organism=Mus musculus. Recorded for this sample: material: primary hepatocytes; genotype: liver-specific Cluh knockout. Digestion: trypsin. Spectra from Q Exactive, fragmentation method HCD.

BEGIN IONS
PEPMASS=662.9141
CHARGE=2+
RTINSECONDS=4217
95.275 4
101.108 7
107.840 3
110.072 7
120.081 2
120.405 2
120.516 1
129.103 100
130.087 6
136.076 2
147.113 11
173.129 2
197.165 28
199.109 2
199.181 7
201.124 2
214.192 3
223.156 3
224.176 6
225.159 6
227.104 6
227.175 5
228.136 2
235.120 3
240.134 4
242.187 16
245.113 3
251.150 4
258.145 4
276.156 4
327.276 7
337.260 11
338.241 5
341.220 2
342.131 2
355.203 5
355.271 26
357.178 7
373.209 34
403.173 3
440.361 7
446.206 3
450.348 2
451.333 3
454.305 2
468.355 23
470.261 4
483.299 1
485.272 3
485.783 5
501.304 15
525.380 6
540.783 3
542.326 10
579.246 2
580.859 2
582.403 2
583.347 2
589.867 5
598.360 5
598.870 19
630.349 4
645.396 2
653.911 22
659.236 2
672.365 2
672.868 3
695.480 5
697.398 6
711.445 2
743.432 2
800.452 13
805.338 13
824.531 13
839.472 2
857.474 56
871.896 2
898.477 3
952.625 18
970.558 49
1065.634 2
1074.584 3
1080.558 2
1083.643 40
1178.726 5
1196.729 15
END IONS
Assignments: 129.103 [y1-H2O]; 857.474 [y8]; 970.558 [y9]; 1083.643 [y10]; 373.209 [y3]; 355.271 [b3]; 468.355 [b4]; 653.911 [prec-H2O 2+]; 598.870 [y11 2+]; 952.625 [b9]; 242.187 [b2]; 1196.729 [y11]; 501.304 [y4]; 800.452 [y7]; 824.531 [b8]; 147.113 [y1]; 337.260 [b3-H2O]; 542.326 [y10 2+]; 440.361 [a4]; 101.108 [a1]; 357.178 [GGLE internal]; 199.181 [LI-CO internal]; 327.276 [a3]; 130.087 [y1-NH3]; 227.104 [PE internal]; 525.380 [b5]; 225.159 [b2-NH3]; 224.176 [b2-H2O]; 227.175 [LI internal]; 1178.726 [b11]; 338.241 [b3-NH3]; 589.867 [b11 2+]; 695.480 [b7]; 485.783 [y9 2+]; 258.145 [y2-H2O]; 630.349 [y5]; 276.156 [y2]; 214.192 [a2]; 451.333 [b4-NH3]; 341.220 [ILGG internal]; 228.136 [LGG internal]; 450.348 [b4-H2O]; 743.432 [y6]; 582.403 [b6]; 1065.634 [y10-H2O]; 199.109 [PE-CO internal]; 580.859 [b11-H2O 2+]; 483.299 [y4-H2O]
Sequence: KLILGGLEKPEK [99%]
Mods: none | Chemical formula: C61H109N15O17 | Mass error: +0.8 ppm | Explained intensity: 81% | Organism: Mus musculus | Measured neutral mass: 1323.814 Da | Residues whose order the peaks leave open: none